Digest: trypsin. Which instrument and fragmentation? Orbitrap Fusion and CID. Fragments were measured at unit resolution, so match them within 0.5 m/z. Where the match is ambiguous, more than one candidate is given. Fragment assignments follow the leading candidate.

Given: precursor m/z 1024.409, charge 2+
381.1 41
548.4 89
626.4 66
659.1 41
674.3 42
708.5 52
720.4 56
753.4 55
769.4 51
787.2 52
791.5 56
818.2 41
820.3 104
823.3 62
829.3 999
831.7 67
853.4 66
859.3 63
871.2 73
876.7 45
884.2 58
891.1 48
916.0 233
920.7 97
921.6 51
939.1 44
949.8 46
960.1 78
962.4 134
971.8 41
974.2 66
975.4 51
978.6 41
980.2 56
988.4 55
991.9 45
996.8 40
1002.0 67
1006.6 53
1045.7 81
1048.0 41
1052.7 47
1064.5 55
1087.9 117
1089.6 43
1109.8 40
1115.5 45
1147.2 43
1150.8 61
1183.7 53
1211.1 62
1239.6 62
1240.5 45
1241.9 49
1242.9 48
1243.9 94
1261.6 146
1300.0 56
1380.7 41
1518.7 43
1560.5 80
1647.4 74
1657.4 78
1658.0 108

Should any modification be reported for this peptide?
No reportable modification.

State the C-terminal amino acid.
Arginine (R).

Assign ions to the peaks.
- y5, 659.1
- y8, 1045.7
- y13, 1560.5
- y14, 1658.0
- y14++, 829.3
- b14, 1518.7
- y14-H2O++, 820.3
- y10 or b12, 1261.6

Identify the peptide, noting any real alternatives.
AGMMPPSDSEEEQEEEPR, probability 99%

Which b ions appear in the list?
b14.

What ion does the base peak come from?
The ion at m/z 829.3 is y14++, corresponding to the last 14 residues (PPSDSEEEQEEEPR), charge 2+.

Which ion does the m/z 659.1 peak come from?
The ion y5 gives the peak at m/z 659.1; it corresponds to the last 5 residues (EEEPR), charge 1+.